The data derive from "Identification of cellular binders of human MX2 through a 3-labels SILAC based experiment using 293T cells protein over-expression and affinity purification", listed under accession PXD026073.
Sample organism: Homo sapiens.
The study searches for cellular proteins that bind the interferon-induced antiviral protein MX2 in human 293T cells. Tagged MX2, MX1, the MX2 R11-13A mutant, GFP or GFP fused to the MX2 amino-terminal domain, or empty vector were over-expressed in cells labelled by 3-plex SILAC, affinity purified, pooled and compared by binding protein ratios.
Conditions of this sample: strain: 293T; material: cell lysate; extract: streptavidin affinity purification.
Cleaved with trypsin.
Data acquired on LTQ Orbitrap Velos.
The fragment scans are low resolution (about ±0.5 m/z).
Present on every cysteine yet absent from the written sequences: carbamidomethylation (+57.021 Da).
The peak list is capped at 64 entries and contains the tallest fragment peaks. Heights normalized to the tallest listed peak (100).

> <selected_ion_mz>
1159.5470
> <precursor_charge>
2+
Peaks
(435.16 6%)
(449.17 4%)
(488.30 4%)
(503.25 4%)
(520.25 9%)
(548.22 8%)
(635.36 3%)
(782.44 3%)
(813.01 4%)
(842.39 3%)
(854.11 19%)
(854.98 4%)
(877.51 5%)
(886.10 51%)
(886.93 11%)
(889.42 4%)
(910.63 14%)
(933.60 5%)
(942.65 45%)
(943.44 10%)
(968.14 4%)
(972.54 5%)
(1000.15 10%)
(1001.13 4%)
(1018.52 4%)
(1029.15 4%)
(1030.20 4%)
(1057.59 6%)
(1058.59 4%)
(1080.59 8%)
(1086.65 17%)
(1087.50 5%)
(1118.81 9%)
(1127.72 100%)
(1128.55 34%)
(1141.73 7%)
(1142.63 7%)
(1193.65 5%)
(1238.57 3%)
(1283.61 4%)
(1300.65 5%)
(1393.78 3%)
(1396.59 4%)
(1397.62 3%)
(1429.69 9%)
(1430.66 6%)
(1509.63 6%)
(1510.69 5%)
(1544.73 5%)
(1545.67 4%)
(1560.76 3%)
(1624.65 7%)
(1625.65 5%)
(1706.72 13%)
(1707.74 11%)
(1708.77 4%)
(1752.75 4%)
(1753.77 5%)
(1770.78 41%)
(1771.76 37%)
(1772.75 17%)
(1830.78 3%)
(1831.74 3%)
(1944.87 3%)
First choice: YGVDIPEDENEKM[+15.9949]FFLIDK
Match confidence: firm, 99%
Runners-up: nothing close
Mods: oxidation on M13 | Formula: C105H156N22O35S | Theoretical neutral mass: 2317.0824 Da | Matched intensity: 45% | Cleavages seen: 11 of 18 | Organism: Homo sapiens | Neutral mass: 2317.079 Da
Peak annotations:
435.16	b4
488.30	y4
520.25	a5
548.22	b5
635.36	y5
782.44	y6
886.10	y14(2+)
889.42	b8
942.65	y15(2+)
1000.15	y16(2+)
1018.52	b9
1057.59	y8
1058.59	y8 isotope
1086.65	b18(2+)
1283.61	y10-NH3
1300.65	y10
1429.69	y11
1430.66	y11 isotope
1544.73	y12
1545.67	y12 isotope
1752.75	y14-H2O
1753.77	y14-NH3
1770.78	y14
1771.76	y14 isotope
1830.78	b15
1831.74	b15 isotope